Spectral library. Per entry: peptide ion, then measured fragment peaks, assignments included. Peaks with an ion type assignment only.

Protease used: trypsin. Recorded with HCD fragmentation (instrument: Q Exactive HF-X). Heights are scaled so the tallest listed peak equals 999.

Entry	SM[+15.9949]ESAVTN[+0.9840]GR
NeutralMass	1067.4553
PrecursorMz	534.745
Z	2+
# m/e I Ion
102.057 192 immonium E
171.079 540 b2-CH4SO
175.123 195 y1
232.143 778 y2
235.077 695 b2
347.170 267 y3
364.121 272 b3
448.221 449 y4
502.746 229 parent-CH4SO^2+
547.287 392 y5
618.329 452 y6
705.362 633 y7
834.405 999 y8
Match confidence: near certain, 99%